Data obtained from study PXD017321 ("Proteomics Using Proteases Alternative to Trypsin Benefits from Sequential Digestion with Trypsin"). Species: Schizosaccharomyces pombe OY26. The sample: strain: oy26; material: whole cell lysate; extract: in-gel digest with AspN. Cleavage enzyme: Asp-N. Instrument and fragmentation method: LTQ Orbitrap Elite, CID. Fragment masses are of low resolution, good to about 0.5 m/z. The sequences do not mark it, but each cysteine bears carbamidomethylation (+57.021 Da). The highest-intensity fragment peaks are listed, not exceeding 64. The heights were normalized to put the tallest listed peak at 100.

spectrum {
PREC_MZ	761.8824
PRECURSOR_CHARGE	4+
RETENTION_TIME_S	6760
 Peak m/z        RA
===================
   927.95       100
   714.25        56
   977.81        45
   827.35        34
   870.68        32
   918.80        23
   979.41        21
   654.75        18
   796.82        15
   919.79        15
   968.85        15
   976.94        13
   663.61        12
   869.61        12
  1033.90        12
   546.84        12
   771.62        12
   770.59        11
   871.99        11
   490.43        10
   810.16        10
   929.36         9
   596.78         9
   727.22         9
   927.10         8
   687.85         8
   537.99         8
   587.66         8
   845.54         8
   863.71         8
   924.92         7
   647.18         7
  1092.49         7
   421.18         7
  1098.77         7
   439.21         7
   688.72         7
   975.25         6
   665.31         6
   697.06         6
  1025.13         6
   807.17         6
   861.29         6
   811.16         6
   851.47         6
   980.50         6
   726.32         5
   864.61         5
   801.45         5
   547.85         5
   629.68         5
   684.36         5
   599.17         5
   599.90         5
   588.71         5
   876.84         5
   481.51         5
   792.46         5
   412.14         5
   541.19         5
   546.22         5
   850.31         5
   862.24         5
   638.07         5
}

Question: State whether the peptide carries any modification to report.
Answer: No, none.

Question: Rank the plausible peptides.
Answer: DHSVPEGQELVNSLLTQCHQLIEELR, firm

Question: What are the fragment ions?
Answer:
  546.22 y4
  663.61 y10(2+)
  714.25 y11(2+)
  770.59 y12(2+)
  827.35 y13(2+)
  870.68 y14(2+)
  927.95 y15(2+)
  976.94 y16(2+)
  1033.90 y17(2+)
  869.61 y22(3+)
  439.21 b4
  665.31 b6
  850.31 b8
  979.41 b9
  490.43 b9(2+)
  1092.49 b10
  546.84 b10(2+)
  697.06 b13(2+)
  810.16 b15(2+)
  421.18 b4-H2O
  687.85 b13-H2O(2+)
  980.50 b9+i

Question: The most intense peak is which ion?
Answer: Identity of m/z 927.95: y15(2+) - the last 15 residues (NSLLTQCHQLIEELR), charge 2+.

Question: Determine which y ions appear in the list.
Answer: y4, y10, y11, y12, y13, y14, y15, y16, y17 and y22.